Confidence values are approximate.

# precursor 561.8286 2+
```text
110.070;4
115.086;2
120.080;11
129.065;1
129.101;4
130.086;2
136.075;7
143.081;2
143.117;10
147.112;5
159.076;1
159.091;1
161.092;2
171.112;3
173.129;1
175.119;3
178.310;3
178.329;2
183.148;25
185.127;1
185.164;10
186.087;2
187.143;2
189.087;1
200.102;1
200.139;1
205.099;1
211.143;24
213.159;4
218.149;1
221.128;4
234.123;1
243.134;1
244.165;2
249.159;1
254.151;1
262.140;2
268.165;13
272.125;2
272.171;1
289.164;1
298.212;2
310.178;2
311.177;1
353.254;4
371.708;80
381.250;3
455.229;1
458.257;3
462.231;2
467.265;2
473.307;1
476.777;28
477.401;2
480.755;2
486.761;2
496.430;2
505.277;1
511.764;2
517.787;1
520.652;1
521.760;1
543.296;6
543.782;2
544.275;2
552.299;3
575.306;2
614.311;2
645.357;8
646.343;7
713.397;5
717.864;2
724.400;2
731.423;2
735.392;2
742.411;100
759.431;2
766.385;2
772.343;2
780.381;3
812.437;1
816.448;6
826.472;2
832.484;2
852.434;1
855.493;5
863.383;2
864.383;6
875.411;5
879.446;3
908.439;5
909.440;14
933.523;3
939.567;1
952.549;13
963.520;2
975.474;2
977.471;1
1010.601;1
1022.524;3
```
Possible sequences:
1) GLPLPPIGSGSK - 0.99
Modifications: none | Monoisotopic mass: 1121.6445 Da | Error: -1.6 ppm | Bond coverage: 6 of 11 | Precursor neutral mass: 1121.643 Da
Peak labels: 129.101 y1-H2O; 130.086 y1-NH3; 143.117 a2; 147.112 y1; 171.112 b2; 183.148 int(LP-CO); 211.143 int(LP); 268.165 b3; 353.254 a4; 371.708 y8++; 381.250 b4; 476.777 y10++; 645.357 y7; 724.400 y8-H2O; 742.411 y8; 832.484 b9; 855.493 y9; 952.549 y10
Further peaks fit a co-eluting peptide: LALIAEQIPR/2 at m/z 562.34, with 175.119 y1; 185.127 b2; 272.171 y2; 298.212 b3; 713.397 y6; 939.567 y8; 1010.601 y9

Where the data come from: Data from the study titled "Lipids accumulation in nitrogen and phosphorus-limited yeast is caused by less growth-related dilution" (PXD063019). The study's record names Yarrowia lipolytica and Rhodotorula toruloides. Experimental condition: strain: IFO0880; material: cells; method: label-free data-dependent acquisition, Orbitrap Fusion Lumos. Cleavage enzyme: trypsin. Fragmentation: HCD.